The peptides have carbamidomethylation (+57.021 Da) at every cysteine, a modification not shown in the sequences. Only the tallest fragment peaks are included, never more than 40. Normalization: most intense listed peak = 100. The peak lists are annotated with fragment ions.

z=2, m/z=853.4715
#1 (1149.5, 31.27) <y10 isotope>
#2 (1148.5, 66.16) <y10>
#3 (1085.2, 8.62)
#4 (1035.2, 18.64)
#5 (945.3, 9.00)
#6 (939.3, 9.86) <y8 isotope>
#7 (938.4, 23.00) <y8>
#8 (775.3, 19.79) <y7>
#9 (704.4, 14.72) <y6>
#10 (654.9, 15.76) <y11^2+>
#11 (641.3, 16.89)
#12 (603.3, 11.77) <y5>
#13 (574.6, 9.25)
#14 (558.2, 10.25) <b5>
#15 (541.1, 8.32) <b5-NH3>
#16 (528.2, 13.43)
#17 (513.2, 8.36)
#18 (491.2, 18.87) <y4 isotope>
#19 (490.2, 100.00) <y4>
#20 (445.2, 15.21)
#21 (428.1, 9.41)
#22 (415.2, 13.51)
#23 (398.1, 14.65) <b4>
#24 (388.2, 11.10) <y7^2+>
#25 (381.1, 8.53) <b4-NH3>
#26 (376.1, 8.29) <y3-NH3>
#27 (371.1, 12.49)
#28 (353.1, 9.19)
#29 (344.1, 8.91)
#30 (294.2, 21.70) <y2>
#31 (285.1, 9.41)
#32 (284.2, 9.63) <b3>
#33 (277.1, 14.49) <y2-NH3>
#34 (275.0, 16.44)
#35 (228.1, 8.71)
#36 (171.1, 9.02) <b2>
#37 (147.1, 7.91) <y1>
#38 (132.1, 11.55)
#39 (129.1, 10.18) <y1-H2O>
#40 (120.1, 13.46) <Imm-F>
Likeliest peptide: LGLNCPIYATIPVFK (very strong)
Molecular formula: C81H128N18O20S
Share of listed intensity explained: 70%

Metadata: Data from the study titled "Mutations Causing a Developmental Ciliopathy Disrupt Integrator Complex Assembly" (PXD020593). Organisms in this study: Drosophila melanogaster and Homo sapiens. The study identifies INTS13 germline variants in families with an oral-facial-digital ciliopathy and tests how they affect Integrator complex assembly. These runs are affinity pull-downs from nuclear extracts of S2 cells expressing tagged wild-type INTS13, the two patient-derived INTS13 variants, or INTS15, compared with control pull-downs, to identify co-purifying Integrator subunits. The peptides come from proteins digested with trypsin. Instrument | Orbitrap Fusion. Low-resolution MS/MS; allow 0.5 m/z on fragment masses.